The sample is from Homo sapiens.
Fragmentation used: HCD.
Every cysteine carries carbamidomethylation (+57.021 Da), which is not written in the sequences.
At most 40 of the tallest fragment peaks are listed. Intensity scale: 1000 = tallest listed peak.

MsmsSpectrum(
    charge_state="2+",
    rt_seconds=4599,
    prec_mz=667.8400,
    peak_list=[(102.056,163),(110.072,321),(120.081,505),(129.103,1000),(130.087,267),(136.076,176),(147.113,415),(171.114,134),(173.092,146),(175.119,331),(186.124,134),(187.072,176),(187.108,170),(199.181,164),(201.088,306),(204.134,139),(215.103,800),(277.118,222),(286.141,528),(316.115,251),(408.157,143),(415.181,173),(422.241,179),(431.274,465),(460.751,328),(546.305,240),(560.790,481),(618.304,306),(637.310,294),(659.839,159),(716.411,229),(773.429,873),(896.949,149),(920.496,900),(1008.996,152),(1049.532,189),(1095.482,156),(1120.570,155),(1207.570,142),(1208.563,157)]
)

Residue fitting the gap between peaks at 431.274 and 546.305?
The gap comes to 115.031. The residue that fits is aspartate (D), residue mass 115.027.

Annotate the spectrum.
[(120.081, "immonium F"), (129.103, "y1-18"), (130.087, "y1-17"), (147.113, "y1"), (171.114, "int(GI)"), (173.092, "int(AQ[+0.9840]-28)"), (187.072, "int(DA)"), (187.108, "a2"), (201.088, "int(AQ[+0.9840])"), (215.103, "b2"), (277.118, "int(Q[+0.9840]F)"), (286.141, "b3"), (316.115, "int(DAQ[+0.9840])"), (415.181, "b4"), (431.274, "y3"), (460.751, "y8(2+)"), (546.305, "y4"), (560.790, "y10(2+)"), (618.304, "y11(2+)"), (716.411, "y6"), (773.429, "y7"), (920.496, "y8"), (1049.532, "y9"), (1120.570, "y10")]

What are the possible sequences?
VDAQ[+0.9840]FGGIDQRK
Estimated probability: 99%
Alternative assignments: none in contention

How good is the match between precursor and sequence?
Calculation gives m/z 667.8386, hence an error of +2.1 ppm.